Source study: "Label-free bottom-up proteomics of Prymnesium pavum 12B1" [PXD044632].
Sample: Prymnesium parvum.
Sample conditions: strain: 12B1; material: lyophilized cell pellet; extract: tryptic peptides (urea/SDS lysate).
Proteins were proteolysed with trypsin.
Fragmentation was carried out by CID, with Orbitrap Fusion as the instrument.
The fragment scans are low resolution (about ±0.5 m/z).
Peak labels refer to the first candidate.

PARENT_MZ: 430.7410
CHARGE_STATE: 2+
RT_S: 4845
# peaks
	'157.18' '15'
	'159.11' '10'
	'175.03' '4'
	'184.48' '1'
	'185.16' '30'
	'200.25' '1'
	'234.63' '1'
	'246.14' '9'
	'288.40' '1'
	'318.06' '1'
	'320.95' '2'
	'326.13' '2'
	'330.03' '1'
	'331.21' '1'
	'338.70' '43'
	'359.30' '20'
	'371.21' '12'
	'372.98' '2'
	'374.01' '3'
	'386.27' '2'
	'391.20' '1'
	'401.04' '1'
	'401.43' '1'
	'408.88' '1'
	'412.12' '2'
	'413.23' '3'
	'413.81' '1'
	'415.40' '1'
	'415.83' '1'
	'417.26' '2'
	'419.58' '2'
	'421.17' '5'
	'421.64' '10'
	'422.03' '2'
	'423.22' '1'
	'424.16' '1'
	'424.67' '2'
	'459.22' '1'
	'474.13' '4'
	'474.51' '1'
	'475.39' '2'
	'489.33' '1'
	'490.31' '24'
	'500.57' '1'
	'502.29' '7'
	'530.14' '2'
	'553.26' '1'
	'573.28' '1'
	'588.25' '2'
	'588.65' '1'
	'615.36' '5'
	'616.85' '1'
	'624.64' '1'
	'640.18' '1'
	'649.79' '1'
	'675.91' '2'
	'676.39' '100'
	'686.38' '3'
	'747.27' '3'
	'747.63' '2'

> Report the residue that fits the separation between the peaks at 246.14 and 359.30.
The residue mass of leucine or isoleucine (L/I) is 113.08, which matches the gap of 113.16.

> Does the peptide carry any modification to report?
No, there is none to report.

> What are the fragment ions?
ion	m/z
y1 +R	175.03
y2 +A	246.14
y3 +I	359.30
y4 +M	490.31
y5 +W	676.39
y5++	338.70
y6 +A	747.27
b2 +LA	185.16
b3 +W	371.21
b4 +M	502.29
b5 +I	615.36
b6 +A	686.38
a2	157.18
p-H2O++	421.64
Imm-W	159.11

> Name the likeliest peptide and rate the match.
* LAWMIAR, probability 98%

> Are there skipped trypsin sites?
Zero.

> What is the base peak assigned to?
The peak at m/z 676.39 is y5: the last 5 residues (WMIAR), charge 1+.

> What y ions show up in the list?
y1, y2, y3, y4, y5 and y6.